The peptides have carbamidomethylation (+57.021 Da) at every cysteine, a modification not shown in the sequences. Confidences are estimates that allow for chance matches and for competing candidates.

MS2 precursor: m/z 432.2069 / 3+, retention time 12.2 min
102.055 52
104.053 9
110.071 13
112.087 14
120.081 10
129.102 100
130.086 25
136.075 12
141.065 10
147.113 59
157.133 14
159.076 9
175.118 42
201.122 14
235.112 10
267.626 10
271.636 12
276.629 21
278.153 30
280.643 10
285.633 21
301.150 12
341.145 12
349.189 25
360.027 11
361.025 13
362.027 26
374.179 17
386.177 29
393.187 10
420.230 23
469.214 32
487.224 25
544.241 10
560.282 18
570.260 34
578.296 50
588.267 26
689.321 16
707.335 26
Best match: GRGDTTEGTAAMK
P(correct): 0.99
Mods: none; Elemental formula: C50H87N17O21S; Calculated mass: 1293.5983 Da; Cleavages seen: 8 of 12; Neutral mass: 1293.599 Da; Order taken from the database: G1-D4, G8-T9
Annotated peaks: 129.102 y1-H2O; 147.113 y1; 102.055 imm(E); 578.296 y6; 570.260 b6-H2O; 469.214 b5-H2O; 278.153 y2; 386.177 b4; 707.335 y7; 588.267 b6; 487.224 b5; 349.189 y3; 130.086 y1-NH3; 420.230 y4; 285.633 b6-H2O++; 560.282 y6-H2O; 689.321 y7-H2O; 112.087 imm(R-NH3); 301.150 GTAA internal; 235.112 b5-H2O++; 141.065 GT-H2O internal; 280.643 y6-H2O++; 159.076 GT internal; 104.053 imm(M)

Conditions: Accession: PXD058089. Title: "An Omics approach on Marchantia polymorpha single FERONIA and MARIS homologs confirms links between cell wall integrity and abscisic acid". In terms of species, the sample is from Marchantia polymorpha. Sample conditions: run type: fraction series; material: thallus with rhizoids; pooled conditions: Tak-1, Tak-2, Mpfer-1, Mpmri-1; extract: strong cation exchange fractionation; fraction: SCX fraction 8. Digestion enzyme: trypsin. Instrument: Q Exactive Plus; fragmentation: HCD.